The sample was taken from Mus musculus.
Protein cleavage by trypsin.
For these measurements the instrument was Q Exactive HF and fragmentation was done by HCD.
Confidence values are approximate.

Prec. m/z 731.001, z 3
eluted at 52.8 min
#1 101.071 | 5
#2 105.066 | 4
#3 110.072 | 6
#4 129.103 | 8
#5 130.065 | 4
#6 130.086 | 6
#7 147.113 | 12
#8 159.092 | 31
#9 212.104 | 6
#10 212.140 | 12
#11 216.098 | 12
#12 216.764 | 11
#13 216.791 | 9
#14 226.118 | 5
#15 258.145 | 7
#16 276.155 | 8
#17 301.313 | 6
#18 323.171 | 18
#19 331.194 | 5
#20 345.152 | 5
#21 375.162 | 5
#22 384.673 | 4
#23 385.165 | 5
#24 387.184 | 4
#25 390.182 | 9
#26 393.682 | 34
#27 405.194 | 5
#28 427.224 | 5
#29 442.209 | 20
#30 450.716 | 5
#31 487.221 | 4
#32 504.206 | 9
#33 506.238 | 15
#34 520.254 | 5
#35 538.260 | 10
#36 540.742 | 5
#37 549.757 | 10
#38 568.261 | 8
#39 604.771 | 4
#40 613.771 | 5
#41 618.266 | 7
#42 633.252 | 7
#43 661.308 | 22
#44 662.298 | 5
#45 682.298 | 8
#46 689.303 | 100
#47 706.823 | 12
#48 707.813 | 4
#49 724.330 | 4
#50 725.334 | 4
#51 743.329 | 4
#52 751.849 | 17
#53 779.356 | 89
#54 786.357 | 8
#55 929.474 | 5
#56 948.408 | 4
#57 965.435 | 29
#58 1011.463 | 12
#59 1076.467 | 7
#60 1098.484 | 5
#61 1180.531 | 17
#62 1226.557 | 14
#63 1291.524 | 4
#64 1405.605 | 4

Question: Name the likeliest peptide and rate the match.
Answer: SQDRMAPPQSQWPNYEEK
Estimated probability: 99%

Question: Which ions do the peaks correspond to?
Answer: 101.071 (immonium Q) | 129.103 (y1-18) | 130.086 (y1-17) | 147.113 (y1) | 159.092 (immonium W) | 212.104 (PN internal) | 216.098 (b2) | 226.118 (PQ internal) | 258.145 (y2-18) | 276.155 (y2) | 323.171 (PPQ internal) | 345.152 (b6^2+) | 384.673 (b7-18^2+) | 385.165 (b7-17^2+) | 387.184 (y3-18) | 390.182 (y6^2+) | 393.682 (b7^2+) | 405.194 (y3) | 442.209 (b8^2+) | 487.221 (b4) | 504.206 (PNYE internal) | 506.238 (b9^2+) | 538.260 (PPQSQ internal) | 540.742 (b10-18^2+) | 549.757 (b10^2+) | 568.261 (y4) | 604.771 (b11-18^2+) | 618.266 (b5) | 633.252 (PNYEE internal) | 661.308 (a6) | 682.298 (y5) | 689.303 (b6) | 706.823 (b12^2+) | 743.329 (y12-17^2+) | 751.849 (y12^2+) | 779.356 (y6) | 786.357 (b7) | 948.408 (y7-17) | 965.435 (y7) | 1011.463 (b9) | 1076.467 (y8-17) | 1180.531 (y9) | 1226.557 (b11)

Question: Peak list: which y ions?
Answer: y1, y2, y3, y4, y5, y6, y7, y9 and y12.

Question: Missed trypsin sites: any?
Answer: The number of missed sites is 1: after R4.

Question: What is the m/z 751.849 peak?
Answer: The peak at m/z 751.849 is y12^2+: the last 12 residues (PPQSQWPNYEEK), charge 2+.